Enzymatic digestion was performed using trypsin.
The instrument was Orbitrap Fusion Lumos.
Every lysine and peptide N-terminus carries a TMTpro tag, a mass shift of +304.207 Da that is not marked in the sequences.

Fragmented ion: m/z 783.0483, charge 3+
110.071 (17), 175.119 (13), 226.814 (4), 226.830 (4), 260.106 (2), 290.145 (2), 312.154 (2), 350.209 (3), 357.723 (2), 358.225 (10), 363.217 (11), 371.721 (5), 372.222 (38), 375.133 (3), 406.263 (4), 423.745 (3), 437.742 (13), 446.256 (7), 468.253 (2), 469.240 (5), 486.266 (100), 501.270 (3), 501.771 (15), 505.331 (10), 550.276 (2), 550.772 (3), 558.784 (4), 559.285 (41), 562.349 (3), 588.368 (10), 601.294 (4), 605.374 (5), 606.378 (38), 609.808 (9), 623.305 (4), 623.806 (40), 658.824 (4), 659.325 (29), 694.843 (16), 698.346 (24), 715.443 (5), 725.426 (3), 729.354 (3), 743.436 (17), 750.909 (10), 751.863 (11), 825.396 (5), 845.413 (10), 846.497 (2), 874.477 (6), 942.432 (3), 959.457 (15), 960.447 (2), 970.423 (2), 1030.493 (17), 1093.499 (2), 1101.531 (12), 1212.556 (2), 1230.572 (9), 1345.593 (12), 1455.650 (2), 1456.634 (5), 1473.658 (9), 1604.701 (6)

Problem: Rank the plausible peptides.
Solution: {"TVTHMQDEAANFPDPVDR": 0.99}

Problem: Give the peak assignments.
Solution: 110.071 = immonium H | 175.119 = y1 | 260.106 = int(MQ) | 290.145 = y2 | 312.154 = int(DPV) | 363.217 = b4-18^2+ | 372.222 = b4^2+ | 375.133 = int(MQD) | 406.263 = b1 | 437.742 = b5^2+ | 468.253 = y4-18 | 469.240 = y4-17 | 486.266 = y4 | 501.771 = b6^2+ | 505.331 = b2 | 550.276 = b7-18^2+ | 550.772 = b7-17^2+ | 559.285 = b7^2+ | 588.368 = b3-18 | 601.294 = y5 | 606.378 = b3 | 623.806 = b8^2+ | 659.325 = b9^2+ | 694.843 = b10^2+ | 698.346 = y6 | 715.443 = a4 | 725.426 = b4-18 | 743.436 = b4 | 751.863 = b11^2+ | 825.396 = b12^2+ | 845.413 = y7 | 874.477 = b5 | 942.432 = y8-17 | 959.457 = y8 | 1030.493 = y9 | 1101.531 = y10 | 1212.556 = y11-18 | 1230.572 = y11 | 1345.593 = y12 | 1455.650 = y13-18 | 1456.634 = y13-17 | 1473.658 = y13 | 1604.701 = y14

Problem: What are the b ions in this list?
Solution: b1, b2, b3, b4, b5, b6, b7, b8, b9, b10, b11 and b12.